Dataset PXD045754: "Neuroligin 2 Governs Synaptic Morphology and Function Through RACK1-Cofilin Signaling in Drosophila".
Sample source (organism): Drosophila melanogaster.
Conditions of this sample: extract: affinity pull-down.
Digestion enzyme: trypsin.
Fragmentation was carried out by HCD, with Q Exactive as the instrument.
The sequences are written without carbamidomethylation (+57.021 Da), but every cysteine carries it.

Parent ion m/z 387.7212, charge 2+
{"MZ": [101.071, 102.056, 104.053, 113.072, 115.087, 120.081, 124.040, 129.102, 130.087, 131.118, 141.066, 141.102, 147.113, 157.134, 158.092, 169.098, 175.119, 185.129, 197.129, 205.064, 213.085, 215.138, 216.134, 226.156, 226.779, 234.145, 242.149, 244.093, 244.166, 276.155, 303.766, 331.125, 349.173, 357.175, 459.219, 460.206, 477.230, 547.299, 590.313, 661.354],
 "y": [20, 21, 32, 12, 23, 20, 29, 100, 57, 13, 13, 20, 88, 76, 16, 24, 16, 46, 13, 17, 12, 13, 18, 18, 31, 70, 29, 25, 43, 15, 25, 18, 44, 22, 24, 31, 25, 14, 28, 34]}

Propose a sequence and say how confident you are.
IALQDSK (confident, 99%)

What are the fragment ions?
imm(Q) at 101.071, y(1)-H2O at 129.102, y(1)-NH3 at 130.087, y(1) at 147.113, a(2) at 157.134, b(2) at 185.129, y(2)-H2O at 216.134, y(2) at 234.145, internal LQ at 242.149, internal QD at 244.093, internal QDS at 331.125, y(3) at 349.173, internal LQD at 357.175, y(4)-H2O at 459.219, y(4)-NH3 at 460.206, y(4) at 477.230, y(5) at 590.313, y(6) at 661.354

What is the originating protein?
Alpha-mannosidase (CG9468-RA, T2GG67), residues 799 to 805; number of other genes with the same peptide: 1.

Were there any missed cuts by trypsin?
Count: 0.